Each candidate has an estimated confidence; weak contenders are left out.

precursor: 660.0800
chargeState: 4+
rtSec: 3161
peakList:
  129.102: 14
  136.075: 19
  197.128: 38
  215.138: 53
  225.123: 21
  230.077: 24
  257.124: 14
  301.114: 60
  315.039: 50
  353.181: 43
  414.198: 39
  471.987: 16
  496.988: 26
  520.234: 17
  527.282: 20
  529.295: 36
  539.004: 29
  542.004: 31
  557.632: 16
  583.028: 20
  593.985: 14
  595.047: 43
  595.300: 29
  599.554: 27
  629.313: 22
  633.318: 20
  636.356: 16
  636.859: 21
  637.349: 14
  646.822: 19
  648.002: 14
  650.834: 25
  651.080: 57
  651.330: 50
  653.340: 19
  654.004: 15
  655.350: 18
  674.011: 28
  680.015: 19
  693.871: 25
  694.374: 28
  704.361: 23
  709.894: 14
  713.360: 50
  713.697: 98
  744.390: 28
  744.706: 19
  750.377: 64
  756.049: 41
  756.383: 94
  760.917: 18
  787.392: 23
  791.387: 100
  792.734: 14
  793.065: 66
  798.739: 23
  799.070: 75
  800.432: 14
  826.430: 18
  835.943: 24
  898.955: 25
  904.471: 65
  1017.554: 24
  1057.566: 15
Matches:
1. EIQQ[Deamidated]TEEKYTDTLGSIQQHFLK (80%)
2. EIQQTEEKYTDTLGSIQQHFLK selected as M+1 (5%)
The 1 Da shift has two readings: isotope or deamidation.
Neutral mass: 2636.291 Da
Explained peaks for the leading candidate: y1-H2O = 129.102, Y immonium = 136.075, a2 = 215.138, b2-H2O = 225.123, b3-H2O = 353.181, y9++ = 529.295, y11++ = 636.356, y11++ isotope = 636.859, y5-NH3 = 655.350, y12++ = 693.871, y12++ isotope = 694.374, y18+++ = 713.360, y18+++ isotope = 713.697, y13++ = 744.390, y19+++ = 756.383, y20+++ = 799.070, y6 = 800.432, y9 = 1057.566

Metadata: Derived from Homo sapiens. Proteins were subjected to digestion with trypsin. Fragmentation | HCD.